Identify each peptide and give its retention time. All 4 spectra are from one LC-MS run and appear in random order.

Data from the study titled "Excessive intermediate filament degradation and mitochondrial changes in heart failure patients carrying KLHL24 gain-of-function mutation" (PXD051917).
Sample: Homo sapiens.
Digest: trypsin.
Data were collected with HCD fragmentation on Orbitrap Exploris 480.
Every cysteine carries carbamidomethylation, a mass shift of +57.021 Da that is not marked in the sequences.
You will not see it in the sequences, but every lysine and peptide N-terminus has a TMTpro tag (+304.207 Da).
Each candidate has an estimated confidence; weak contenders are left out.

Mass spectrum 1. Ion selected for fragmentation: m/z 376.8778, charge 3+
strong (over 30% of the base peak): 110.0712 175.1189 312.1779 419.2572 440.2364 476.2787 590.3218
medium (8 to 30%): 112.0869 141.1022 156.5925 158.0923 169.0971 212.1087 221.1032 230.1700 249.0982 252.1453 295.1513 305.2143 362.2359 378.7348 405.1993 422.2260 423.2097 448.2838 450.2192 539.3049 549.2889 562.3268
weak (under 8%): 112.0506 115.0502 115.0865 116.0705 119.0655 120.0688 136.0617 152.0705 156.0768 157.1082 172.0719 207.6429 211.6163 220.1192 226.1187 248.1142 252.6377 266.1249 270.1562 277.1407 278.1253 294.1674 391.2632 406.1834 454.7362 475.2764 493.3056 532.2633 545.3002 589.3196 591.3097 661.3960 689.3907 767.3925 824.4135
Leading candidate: GGGNVQHR
Confidence: 0.99
Explained peaks: y1 175.1189, b3 476.2787, b4 590.3218, immonium H 110.0712, y3 440.2364, b2 419.2572, y2 312.1779, y3-NH3 423.2097, a4 562.3268, b1 362.2359, y1-NH3 158.0923, a3 448.2838, immonium R-NH3 112.0869, whole tag 305.2143, y4 539.3049, y3-NH3²⁺ 212.1087, y2-NH3 295.1513, y2²⁺ 156.5925, y3-H2O 422.2260, y2-H2O 294.1674, int. QH 266.1249, y1-H2O 157.1082, int. GN 172.0719, int. GG 115.0502, a5 661.3960, a2 391.2632, y4²⁺ 270.1562, b5 689.3907, y7 767.3925
RT: 24.4 min

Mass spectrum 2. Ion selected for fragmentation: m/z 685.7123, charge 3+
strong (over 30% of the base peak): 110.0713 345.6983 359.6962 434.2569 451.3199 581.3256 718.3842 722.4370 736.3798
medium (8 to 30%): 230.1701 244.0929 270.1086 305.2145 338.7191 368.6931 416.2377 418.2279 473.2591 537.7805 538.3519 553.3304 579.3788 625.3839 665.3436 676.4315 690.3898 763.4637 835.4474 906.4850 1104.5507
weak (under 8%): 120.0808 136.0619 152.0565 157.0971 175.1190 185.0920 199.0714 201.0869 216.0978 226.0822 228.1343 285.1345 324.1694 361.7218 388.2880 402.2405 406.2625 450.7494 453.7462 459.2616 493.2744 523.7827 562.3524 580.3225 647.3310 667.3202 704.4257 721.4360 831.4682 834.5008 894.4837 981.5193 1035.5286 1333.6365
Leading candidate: N[+0.9840]GSTAVAESVASPQK
Confidence: 0.98
Explained peaks: b5 736.3798, y1 451.3199, y3 676.4315, b6 835.4474, whole tag 305.2145, y3²⁺ 338.7191, b4 665.3436, y4 763.4637, b9-H2O 1104.5507, b7 906.4850, y2 579.3788, b4-H2O 647.3310, y5 834.5008, y2-NH3 562.3524, b8 1035.5286
RT: 74.8 min

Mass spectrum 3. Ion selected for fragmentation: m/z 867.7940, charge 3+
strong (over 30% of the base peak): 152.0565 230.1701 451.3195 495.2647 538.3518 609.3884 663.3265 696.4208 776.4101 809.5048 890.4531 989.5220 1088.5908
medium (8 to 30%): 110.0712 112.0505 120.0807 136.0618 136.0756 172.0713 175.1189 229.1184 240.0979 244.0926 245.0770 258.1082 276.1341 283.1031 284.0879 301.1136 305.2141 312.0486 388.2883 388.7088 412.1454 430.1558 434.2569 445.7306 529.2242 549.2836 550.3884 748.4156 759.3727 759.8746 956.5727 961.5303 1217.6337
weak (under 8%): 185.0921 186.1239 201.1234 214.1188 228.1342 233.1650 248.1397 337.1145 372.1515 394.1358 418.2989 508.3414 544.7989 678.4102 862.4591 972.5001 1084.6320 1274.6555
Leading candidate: EDNINVVEGNEQFISASK
Confidence: 0.99
Explained peaks: b5 890.4531, y4 696.4208, b6 989.5220, b3 663.3265, y2 538.3518, y1 451.3195, b4 776.4101, b7 1088.5908, y5 809.5048, y3 609.3884, immonium F 120.0807, b2 549.2836, whole tag 305.2141, y6 956.5727, int. EGN 301.1136, b8 1217.6337, a4 748.4156, a6 961.5303, b1 434.2569, int. EGNE 430.1558, int. EQ-H2O 240.0979, int. NE 244.0926, int. EQ 258.1082, int. EGN-H2O 283.1031, int. VE 229.1184, int. QF 276.1341, int. GN 172.0713, int. NEQ 372.1515, a5 862.4591, int. IS 201.1234, int. NV 214.1188, y7 1084.6320, b6-NH3 972.5001, y4-H2O 678.4102, b9 1274.6555, int. QF-CO 248.1397, int. NI 228.1342, int. NV-CO 186.1239
RT: 97.5 min

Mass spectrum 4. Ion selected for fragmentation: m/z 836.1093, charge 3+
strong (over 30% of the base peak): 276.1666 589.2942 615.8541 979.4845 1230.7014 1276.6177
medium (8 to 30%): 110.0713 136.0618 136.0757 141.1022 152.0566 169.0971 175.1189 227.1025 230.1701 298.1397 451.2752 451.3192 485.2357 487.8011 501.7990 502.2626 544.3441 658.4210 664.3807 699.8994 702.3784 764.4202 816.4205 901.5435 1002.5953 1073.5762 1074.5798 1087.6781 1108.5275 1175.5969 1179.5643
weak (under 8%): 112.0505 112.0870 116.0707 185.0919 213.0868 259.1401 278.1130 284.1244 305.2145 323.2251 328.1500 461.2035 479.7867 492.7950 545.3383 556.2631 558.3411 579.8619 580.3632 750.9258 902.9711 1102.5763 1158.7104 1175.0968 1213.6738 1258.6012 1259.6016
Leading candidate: RTLPETLDPAEYNISPETR
Confidence: 0.99
Explained peaks: b8²⁺ 615.8541, y11 1276.6177, y2 276.1666, b8 1230.7014, y8 979.4845, y5 589.2942, y1 175.1189, y7 816.4205, y4 502.2626, immonium Y 136.0757, y9 1108.5275, b3-NH3 658.4210, int. PAE 298.1397, b5²⁺ 451.2752, y4-NH3 485.2357, int. PA 169.0971, b6²⁺ 501.7990, int. PE 227.1025, b11²⁺ 764.4202, y6 702.3784, y10 1179.5643, int. PA-CO 141.1022, b10²⁺ 699.8994, b5 901.5435, b6 1002.5953, b9²⁺ 664.3807, whole tag 305.2145, int. SP 185.0919, b7²⁺ 558.3411, int. PET 328.1500, b2-NH3 545.3383, int. DPA 284.1244, int. DP 213.0868, b13²⁺ 902.9711, b6-H2O²⁺ 492.7950, b8-NH3 1213.6738, y11-NH3 1259.6016, immonium R-NH3 112.0870, int. PAEY 461.2035, int. YN 278.1130, int. PETLD 556.2631, y2-NH3 259.1401, y11-H2O 1258.6012
RT: 94.1 min